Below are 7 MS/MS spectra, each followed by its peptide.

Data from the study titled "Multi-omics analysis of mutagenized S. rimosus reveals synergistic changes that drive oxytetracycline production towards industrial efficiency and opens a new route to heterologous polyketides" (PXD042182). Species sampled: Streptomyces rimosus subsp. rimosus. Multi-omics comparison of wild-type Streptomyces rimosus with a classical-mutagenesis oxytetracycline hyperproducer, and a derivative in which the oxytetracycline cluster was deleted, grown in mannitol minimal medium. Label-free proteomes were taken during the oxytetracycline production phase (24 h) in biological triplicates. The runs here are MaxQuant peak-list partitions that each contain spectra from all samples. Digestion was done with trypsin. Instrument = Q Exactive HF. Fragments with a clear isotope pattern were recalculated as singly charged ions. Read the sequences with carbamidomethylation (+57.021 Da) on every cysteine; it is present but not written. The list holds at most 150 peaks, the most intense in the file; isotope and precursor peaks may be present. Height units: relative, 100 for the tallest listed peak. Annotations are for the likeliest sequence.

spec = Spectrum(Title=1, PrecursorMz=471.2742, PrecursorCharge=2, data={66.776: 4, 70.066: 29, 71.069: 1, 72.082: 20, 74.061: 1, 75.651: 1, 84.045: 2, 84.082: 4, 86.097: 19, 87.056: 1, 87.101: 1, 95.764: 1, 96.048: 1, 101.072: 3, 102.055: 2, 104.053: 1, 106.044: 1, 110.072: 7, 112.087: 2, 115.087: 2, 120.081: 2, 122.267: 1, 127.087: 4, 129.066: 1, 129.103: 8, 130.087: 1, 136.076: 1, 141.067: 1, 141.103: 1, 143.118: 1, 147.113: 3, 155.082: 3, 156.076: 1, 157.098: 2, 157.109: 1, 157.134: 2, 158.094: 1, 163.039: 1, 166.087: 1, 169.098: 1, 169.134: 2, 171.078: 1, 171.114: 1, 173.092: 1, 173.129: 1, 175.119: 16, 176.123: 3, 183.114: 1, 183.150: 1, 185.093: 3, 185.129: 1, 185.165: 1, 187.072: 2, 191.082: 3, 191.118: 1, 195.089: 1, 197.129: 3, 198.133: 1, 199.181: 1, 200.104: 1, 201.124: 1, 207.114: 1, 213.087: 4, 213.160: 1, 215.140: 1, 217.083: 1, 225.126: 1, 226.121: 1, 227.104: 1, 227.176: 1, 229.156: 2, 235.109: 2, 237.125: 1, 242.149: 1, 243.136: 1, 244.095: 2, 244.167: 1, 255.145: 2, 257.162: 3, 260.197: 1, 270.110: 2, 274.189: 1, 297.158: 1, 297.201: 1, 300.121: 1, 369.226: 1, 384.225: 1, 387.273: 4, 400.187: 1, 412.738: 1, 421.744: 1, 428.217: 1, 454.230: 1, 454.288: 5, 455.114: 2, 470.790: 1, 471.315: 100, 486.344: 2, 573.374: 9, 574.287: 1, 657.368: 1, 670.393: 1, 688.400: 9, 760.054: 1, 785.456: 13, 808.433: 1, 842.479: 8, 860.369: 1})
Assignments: y1 +R (175.119); y2 +V (274.189); y3 +L (387.273); y4 +V (486.344); y5 +S (573.374); y6 +D (688.400); y7 +P (785.456); y8 +G (842.479); y8++ (421.744); b2 +VG (157.098); y1-H2O (157.109); y1-NH3 (158.094); y2-NH3 (257.162); y6-H2O (670.393); y7-H2O++ (384.225); y8-H2O++ (412.738); a2 (129.103); internal-GP-CO (127.087); internal-GP (155.082); internal-PD-CO (185.093); internal-VL-CO (185.165); internal-PD (213.087); internal-VL (213.160); internal-GPD (270.110); internal-PDS (300.121); imm P (70.066); imm V (72.082); imm L/I (86.097); imm R-NH3 (112.087); imm P isotope (71.069); imm L/I isotope (87.101); y1 isotope (176.123)
Putative peptide: VGPDSVLVR
How sure: 0.99
Lower-ranked matches: none in contention

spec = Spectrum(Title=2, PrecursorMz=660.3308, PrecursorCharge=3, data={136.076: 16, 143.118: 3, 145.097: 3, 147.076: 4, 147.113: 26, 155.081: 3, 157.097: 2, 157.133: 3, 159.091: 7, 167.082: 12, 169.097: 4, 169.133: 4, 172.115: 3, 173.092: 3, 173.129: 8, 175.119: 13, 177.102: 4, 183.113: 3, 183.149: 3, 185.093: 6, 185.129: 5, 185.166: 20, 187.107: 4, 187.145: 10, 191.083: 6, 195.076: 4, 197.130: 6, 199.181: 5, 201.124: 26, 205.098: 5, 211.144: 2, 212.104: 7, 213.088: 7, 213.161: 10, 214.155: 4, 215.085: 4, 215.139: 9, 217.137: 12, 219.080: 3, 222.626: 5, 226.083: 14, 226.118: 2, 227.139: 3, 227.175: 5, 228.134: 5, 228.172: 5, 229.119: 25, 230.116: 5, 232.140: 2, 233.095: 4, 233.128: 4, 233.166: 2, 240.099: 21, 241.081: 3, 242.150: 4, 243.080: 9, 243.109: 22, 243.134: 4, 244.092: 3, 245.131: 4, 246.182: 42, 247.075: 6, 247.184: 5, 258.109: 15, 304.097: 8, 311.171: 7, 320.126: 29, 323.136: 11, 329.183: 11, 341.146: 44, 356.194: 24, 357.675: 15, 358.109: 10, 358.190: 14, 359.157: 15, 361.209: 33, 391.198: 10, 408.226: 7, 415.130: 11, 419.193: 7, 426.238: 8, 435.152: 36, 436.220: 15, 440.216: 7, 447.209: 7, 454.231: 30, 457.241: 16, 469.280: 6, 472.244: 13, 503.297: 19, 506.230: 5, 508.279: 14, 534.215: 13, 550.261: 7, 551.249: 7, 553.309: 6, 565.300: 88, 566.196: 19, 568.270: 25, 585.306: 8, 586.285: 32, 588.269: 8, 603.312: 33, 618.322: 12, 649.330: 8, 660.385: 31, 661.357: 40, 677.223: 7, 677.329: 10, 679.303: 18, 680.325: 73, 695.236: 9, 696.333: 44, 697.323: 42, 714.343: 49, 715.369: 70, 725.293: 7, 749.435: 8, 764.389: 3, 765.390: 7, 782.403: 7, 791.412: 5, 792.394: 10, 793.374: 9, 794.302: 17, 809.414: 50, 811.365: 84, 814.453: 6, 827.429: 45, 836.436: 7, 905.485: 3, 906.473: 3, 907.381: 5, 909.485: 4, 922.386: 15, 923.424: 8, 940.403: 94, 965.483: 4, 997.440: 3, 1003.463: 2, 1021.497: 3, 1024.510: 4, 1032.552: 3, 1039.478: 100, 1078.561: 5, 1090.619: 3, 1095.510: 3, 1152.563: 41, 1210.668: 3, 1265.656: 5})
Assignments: y1 +K (147.113); y2 +V (246.182); y3 +D (361.209); y4 +F (508.279); y5 +G (565.300); y6 +D (680.325); y7 +M (811.365); y8 +E (940.403); y9 +V (1039.478); y10 +L (1152.563); y11 +L (1265.656); b2 +EQ (258.109); b3 +T (359.157); b4 +L (472.244); b5 +N (586.285); b6 +Q (714.343); b7 +L (827.429); y2-H2O (228.172); b2-H2O (240.099); b2-NH3 (241.081); b3-H2O (341.146); b4-H2O (454.231); b5-H2O (568.270); b6-H2O (696.333); b6-NH3 (697.323); b7-H2O (809.414); a2 (230.116); internal-GF-CO (177.102); internal-LV-CO (185.166); internal-TL-CO (187.145); internal-TL-H2O (197.130); internal-LL-CO (199.181); internal-VE-CO (201.124); internal-GF (205.098); internal-LV (213.161); internal-QL-CO (214.155); internal-TL (215.139); internal-MD-CO (219.080); internal-LL (227.175); internal-LN (228.134); internal-VE (229.119); internal-QL (242.150); internal-NQ (243.109); internal-MD (247.075); internal-MDG (304.097); internal-TLN-H2O (311.171); internal-DGF (320.126); internal-TLN (329.183); internal-LNQ (356.194); internal-GFDV (419.193); internal-DGFD (435.152); internal-QTLN (457.241); internal-LNQL (469.280); y2 isotope (247.184)
Putative peptide: EQTLNQLLVEMDGFDVK
How sure: 0.99
Lower-ranked matches: none in contention

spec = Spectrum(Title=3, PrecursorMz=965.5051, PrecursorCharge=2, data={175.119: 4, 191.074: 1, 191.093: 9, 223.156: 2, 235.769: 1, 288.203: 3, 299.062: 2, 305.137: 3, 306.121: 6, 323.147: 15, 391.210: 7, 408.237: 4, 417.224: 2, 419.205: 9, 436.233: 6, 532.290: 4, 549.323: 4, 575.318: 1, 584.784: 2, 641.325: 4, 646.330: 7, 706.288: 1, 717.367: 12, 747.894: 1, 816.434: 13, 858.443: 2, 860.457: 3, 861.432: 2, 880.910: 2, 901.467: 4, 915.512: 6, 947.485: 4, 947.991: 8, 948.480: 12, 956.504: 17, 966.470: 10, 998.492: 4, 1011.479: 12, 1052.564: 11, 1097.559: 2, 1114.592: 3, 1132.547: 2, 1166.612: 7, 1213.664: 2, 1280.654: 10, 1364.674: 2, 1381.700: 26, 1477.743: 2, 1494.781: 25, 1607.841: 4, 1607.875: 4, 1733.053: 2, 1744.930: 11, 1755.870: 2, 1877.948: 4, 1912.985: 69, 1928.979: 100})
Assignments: y1 +R (175.119); y4 +QGG (417.224); y7 +SAA (646.330); y8 +A (717.367); y9 +V (816.434); y10 +V (915.512); y11 +H (1052.564); y12 +N (1166.612); y13 +N (1280.654); y14 +T (1381.700); y15 +L (1494.781); y15++ (747.894); y16 +I (1607.875); y17 +H (1744.930); y18++ +G (901.467); b3 +QGH (323.147); b4 +I (436.233); b5 +L (549.323); b10 (1114.592); b11 +V (1213.664); b18 (1755.870); y14-NH3 (1364.674); y15-NH3 (1477.743); b3-H2O (305.137); b3-NH3 (306.121); b4-NH3 (419.205); b5-NH3 (532.290); b8-H2O (860.457); b8-NH3 (861.432); b9-NH3 (998.492); b10-NH3 (1097.559); a4 (408.237); parent-H2O++ (956.504)
Putative peptide: QGHILTNNHVVASAAQGGR
How sure: 0.99
Lower-ranked matches: none in contention

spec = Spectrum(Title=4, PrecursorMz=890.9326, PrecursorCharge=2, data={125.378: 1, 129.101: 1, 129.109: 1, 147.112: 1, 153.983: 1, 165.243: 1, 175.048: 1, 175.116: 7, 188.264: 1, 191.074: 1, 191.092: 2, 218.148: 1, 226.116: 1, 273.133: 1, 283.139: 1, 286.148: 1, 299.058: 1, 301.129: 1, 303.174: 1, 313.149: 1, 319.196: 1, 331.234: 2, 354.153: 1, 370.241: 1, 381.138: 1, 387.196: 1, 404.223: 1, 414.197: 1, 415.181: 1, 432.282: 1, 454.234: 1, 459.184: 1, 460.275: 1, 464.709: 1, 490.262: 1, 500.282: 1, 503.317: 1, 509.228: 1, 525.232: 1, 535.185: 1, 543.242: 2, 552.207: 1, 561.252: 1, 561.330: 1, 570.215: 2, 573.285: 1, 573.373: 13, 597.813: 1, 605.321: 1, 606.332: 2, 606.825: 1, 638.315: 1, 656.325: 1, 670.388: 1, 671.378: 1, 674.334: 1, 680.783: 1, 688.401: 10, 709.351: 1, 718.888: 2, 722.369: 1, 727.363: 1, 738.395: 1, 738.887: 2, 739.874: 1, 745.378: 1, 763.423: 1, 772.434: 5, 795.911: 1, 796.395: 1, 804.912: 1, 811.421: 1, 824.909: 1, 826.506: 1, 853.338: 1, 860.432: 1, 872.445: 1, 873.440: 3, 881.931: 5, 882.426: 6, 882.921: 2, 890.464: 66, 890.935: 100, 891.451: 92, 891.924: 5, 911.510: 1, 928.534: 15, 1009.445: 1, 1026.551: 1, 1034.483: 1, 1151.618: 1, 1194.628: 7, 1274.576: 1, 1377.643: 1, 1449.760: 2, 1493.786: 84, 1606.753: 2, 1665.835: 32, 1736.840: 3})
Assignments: y1 +R (175.116); y2 +Q (303.174); y3 +T (404.223); y7 (772.434); y8 +R (928.534); y11++ +PAD (606.332); y13++ +PQ (718.888); y14 +G (1493.786); y15++ +D (804.912); y16 +G (1665.835); b6 (570.215); b9 +PAD (853.338); b10 +R (1009.445); b14 (1377.643); b16 +TQ (1606.753); y2-NH3 (286.148); y3-NH3 (387.196); y4-NH3 (500.282); y8-NH3 (911.510); y11-NH3 (1194.628); y11-NH3++ (597.813); y14-H2O++ (738.395); y14-NH3++ (738.887); y15-H2O++ (795.911); y15-NH3++ (796.395); y16-NH3++ (824.909); b6-H2O (552.207); parent-H2O++ (881.931); parent-NH3++ (882.426); parent++ (890.935); internal-GPQ (283.139); parent-NH3++ isotope (882.921)
Putative peptide: DGDGPQPADRPGTITQR
How sure: 0.90
Lower-ranked matches: none in contention

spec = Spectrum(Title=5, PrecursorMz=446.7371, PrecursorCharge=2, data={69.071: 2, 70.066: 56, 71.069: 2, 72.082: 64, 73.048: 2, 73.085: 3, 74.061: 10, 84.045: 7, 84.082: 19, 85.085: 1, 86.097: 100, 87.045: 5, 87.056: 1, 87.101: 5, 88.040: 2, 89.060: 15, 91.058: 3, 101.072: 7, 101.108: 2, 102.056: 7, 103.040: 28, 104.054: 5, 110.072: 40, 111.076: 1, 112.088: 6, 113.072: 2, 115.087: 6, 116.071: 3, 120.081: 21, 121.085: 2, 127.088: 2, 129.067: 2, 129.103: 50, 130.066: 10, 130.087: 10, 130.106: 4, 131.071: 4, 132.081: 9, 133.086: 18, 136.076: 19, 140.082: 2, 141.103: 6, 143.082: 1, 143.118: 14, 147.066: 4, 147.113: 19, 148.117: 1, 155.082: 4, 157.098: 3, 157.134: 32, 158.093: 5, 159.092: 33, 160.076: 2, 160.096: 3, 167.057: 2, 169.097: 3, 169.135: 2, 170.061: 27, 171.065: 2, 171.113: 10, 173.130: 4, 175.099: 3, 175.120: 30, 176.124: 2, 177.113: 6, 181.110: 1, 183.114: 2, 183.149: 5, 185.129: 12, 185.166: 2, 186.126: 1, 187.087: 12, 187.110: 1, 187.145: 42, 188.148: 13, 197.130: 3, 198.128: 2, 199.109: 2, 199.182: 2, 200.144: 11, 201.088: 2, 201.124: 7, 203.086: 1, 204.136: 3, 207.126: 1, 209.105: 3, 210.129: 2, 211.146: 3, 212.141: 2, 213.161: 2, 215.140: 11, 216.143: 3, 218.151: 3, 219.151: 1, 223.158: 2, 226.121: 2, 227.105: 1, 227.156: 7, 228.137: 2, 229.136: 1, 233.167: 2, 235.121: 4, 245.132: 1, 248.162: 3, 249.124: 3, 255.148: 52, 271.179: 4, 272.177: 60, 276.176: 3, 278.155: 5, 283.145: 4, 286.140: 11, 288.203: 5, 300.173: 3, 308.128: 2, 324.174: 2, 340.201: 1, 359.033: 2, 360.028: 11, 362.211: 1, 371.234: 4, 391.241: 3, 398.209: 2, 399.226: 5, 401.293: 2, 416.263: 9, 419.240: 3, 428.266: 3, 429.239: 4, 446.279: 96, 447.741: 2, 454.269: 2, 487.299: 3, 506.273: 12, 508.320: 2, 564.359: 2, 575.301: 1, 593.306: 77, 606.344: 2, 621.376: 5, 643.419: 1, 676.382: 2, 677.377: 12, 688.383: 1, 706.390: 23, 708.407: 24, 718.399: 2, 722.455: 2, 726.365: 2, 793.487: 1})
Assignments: y1 +R (175.120); y2 +P (272.177); y3 +F (419.240); y4 +S (506.273); y5 +S (593.306); y6 +I (706.390); b2 +WI (300.173); y1-NH3 (158.093); y2-NH3 (255.148); y5-H2O (575.301); y6-H2O (688.383); imm P (70.066); imm L/I (86.097); imm R-NH3 (112.088); imm F (120.081); imm W (159.092); imm P isotope (71.069); imm L/I isotope (87.101); imm F isotope (121.085); imm W isotope (160.096); y1 isotope (176.124)
Putative peptide: WISSFPR
How sure: 0.99
Lower-ranked matches: none in contention

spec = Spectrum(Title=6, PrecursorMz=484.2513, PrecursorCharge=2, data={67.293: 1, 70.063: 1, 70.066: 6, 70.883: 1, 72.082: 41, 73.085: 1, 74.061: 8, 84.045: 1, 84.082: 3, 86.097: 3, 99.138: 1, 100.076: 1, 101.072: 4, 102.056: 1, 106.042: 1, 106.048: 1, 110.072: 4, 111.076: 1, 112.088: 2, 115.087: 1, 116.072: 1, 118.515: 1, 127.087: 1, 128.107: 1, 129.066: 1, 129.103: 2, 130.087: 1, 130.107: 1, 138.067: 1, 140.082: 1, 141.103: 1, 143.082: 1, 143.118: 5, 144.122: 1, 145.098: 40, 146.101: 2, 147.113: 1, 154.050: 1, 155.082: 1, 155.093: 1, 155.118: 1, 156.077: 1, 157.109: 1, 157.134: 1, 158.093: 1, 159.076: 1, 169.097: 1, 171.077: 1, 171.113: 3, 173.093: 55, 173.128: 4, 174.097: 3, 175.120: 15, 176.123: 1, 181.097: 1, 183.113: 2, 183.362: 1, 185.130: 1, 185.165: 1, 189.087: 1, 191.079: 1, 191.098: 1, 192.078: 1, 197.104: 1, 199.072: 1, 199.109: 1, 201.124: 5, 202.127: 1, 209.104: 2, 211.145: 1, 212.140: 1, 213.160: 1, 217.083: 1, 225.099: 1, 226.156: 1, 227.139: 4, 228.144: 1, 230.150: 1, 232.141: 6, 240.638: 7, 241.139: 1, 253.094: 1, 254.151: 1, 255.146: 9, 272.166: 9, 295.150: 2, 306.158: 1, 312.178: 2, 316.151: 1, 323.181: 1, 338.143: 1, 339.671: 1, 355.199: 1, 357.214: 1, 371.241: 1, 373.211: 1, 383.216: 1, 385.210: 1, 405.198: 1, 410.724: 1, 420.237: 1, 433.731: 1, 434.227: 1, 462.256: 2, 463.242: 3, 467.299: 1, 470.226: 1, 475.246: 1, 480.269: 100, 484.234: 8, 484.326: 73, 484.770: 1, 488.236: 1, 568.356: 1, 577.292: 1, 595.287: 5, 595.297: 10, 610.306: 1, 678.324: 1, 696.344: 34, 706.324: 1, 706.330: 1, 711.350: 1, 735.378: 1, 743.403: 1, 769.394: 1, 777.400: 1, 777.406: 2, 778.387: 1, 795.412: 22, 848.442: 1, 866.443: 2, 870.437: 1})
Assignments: y1 +R (175.120); y2 +H (312.178); y3 +A (383.216); y4 +P (480.269); y4++ (240.638); y5 +D (595.297); y6 +T (696.344); y7 +V (795.412); y8 +A (866.443); y8++ (433.731); b2 +TA (173.093); b4 +VT (373.211); b5 +D (488.236); y1-H2O (157.109); y1-NH3 (158.093); y2-NH3 (295.150); y4-H2O (462.256); y4-NH3 (463.242); y5-H2O (577.292); y6-H2O++ (339.671); y7-H2O (777.406); y7-NH3 (778.387); y8-H2O (848.442); b2-H2O (155.082); b3-H2O (254.151); b4-H2O (355.199); b5-H2O (470.226); a1 (74.061); a2 (145.098); parent-H2O++ (475.246); internal-PA-CO (141.103); internal-AV-CO (143.118); internal-PA (169.097); internal-AV (171.113); internal-VT-CO (173.128); internal-VT-H2O (183.113); internal-TD-CO (189.087); internal-TD-H2O (199.072); internal-VT (201.124); internal-AH (209.104); internal-TD (217.083); internal-PAH (306.158); internal-VTD (316.151); imm P (70.066); imm V (72.082); imm H (110.072); imm R-NH3 (112.088); imm V isotope (73.085); imm H isotope (111.076); internal-AV-CO isotope (144.122); a2 isotope (146.101); b2 isotope (174.097); y1 isotope (176.123); internal-VT isotope (202.127); y4++ isotope (241.139)
Putative peptide: TAVTDPAHR
How sure: 0.99
Lower-ranked matches: none in contention

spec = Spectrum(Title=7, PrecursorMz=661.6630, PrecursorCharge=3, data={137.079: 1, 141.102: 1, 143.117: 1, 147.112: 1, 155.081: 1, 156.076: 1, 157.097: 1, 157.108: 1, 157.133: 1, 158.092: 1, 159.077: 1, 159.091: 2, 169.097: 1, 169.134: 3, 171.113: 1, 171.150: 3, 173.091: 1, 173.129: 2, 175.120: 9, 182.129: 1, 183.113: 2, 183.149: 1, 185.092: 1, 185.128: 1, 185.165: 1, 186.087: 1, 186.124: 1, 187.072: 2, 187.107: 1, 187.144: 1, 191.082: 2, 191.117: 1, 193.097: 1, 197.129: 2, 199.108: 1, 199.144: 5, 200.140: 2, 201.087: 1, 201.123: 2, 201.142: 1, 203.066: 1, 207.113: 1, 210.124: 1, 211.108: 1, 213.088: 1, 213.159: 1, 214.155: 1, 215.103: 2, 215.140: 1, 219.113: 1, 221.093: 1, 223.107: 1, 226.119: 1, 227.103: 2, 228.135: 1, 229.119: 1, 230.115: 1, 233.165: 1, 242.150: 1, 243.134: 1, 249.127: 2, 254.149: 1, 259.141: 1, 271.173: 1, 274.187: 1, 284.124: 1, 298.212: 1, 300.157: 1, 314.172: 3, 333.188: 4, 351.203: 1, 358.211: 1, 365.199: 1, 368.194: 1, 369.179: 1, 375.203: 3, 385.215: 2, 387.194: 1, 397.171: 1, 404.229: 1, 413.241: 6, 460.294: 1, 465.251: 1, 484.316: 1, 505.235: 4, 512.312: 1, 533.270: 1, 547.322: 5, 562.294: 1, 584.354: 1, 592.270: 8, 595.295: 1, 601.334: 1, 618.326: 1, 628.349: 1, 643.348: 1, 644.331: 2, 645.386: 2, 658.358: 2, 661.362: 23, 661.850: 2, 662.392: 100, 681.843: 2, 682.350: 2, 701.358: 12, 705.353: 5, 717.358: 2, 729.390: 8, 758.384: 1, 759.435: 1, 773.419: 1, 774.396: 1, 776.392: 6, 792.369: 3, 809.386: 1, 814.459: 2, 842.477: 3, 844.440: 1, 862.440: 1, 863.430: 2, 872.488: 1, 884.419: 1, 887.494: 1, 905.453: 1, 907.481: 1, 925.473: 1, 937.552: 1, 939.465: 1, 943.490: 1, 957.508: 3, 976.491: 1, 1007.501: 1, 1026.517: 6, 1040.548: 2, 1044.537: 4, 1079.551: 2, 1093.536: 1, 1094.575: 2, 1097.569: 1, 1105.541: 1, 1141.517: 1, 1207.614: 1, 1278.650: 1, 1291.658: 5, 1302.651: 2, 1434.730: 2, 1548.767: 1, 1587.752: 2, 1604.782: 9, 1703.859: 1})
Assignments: y1 +R (175.120); y3 +GT (333.188); y5 +GD (505.235); y6 +S (592.270); y7 +L (705.353); y8 +A (776.392); y9 +Y (939.465); y11 +DS (1141.517); y17++ (863.430); b3 +RTE (387.194); b5 +LT (601.334); b6 +G (658.358); b7 +A (729.390); b7++ (365.199); b8 +I (842.477); b9 +D (957.508); b10 +S (1044.537); b11 +Y (1207.614); b12 +A (1278.650); y1-H2O (157.108); y1-NH3 (158.092); y2-NH3 (259.141); y8-H2O (758.384); b10-H2O (1026.517); b11-H2O++ (595.295); internal-TGA (230.115); internal-GAI (242.150); internal-AID (300.157)
Putative peptide: RTELTGAIDSYALSGDGTR
How sure: 0.99
Lower-ranked matches: none in contention